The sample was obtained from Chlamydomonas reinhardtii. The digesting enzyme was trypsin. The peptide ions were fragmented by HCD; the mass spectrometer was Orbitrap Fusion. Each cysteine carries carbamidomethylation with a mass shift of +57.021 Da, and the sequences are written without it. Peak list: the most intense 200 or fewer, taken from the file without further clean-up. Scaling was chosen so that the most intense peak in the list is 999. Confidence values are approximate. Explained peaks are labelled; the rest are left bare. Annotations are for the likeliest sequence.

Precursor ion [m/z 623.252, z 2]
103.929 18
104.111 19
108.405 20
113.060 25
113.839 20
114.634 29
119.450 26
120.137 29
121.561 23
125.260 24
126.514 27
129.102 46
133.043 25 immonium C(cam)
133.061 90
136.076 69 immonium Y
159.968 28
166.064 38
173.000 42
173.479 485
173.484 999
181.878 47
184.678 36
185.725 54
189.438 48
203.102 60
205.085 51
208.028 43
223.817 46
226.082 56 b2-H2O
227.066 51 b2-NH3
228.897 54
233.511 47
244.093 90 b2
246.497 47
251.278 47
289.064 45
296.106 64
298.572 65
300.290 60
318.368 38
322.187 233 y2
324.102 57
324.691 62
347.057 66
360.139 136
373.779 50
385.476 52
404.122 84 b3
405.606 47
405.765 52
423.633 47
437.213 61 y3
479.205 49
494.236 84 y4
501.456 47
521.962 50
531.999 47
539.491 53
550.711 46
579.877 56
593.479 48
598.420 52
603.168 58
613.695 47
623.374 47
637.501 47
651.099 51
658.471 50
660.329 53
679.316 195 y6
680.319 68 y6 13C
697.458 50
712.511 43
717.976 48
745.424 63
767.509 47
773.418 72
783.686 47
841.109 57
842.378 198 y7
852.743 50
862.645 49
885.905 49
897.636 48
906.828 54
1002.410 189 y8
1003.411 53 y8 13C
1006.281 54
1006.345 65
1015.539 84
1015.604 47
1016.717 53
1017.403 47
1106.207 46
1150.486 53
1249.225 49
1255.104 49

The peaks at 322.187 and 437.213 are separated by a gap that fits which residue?
The match is aspartate (D): gap 115.026, residue mass 115.027.

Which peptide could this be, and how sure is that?
  DQCYNAGDFR (0.99)
Probable second peptide in the scan: TEELLAAQQDK, 2+, precursor 623.32. Ions: 360.139 b3 | 660.329 y6 | 773.418 y7 | 1015.539 y9